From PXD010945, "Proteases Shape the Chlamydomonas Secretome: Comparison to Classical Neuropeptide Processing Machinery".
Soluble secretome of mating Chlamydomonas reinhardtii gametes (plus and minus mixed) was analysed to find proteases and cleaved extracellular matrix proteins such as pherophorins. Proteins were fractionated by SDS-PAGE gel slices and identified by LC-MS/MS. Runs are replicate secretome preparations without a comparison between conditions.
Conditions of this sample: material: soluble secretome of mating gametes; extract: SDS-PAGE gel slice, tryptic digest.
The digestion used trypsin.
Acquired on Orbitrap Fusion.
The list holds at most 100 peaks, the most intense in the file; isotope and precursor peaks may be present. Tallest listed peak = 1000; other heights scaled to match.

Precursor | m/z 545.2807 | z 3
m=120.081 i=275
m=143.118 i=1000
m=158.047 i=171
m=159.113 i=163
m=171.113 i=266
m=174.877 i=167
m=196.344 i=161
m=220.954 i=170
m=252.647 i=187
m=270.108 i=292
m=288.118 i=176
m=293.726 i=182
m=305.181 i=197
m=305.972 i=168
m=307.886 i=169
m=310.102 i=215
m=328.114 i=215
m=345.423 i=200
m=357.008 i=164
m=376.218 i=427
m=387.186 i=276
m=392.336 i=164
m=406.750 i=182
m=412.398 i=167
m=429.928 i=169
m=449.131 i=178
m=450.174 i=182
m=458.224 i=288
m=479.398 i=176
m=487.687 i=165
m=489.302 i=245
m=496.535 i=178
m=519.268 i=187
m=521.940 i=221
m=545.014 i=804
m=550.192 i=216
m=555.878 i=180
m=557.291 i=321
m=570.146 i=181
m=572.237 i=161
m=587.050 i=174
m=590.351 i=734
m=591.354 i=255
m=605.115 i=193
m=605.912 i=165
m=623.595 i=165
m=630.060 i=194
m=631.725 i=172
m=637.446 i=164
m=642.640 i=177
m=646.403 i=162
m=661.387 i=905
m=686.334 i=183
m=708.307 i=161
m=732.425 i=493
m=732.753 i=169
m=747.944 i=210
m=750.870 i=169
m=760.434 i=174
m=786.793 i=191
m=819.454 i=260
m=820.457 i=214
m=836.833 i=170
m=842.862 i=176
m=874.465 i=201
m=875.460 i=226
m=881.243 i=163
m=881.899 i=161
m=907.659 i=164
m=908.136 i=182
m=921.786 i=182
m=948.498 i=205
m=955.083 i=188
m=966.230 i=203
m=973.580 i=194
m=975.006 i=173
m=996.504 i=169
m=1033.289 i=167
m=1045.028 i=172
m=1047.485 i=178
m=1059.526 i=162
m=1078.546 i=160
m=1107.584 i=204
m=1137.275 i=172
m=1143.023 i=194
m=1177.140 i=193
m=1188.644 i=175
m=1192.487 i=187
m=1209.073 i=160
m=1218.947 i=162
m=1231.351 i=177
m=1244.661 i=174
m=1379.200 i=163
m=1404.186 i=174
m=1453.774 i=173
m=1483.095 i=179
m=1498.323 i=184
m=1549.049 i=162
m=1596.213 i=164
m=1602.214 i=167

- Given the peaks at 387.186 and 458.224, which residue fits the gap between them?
  The separation is 71.038, consistent with alanine (A) at residue mass 71.037.

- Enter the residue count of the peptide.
  17 residues.

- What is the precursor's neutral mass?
  That works out to 1632.820 Da: (m/z − 1.00728) × 3.

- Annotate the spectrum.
  - 305.181: y3 +ASK
- 376.218: y4 +A
- 489.302: y5 +I
- 590.351: y6 +T
- 661.387: y7 +A
- 732.425: y8 +A
- 819.454: y9 +S
- 948.498: y10 +E
- 171.113: b2 +AV
- 387.186: b4 +DT
- 458.224: b5 +A
- 557.291: b6 +V
- 686.334: b7 +E
- 1059.526: y11-H2O
- 143.118: a2
- 270.108: internal DTA-H2O
- 288.118: internal DTA
- 591.354: y6 M+1
- 820.457: y9 M+1

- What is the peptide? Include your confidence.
  AVDTAVEESAATIAASK - 99%

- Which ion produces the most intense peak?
  The ion observed at m/z 143.118 is a2. It represents the first 2 residues (AV), charge 1+, minus CO.

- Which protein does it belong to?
  Uncharacterized protein (CHLRE_06g283850v5, A0A2K3DPZ5), residues 539 to 555.

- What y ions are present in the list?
  y3, y4, y5, y6, y7, y8, y9 and y10.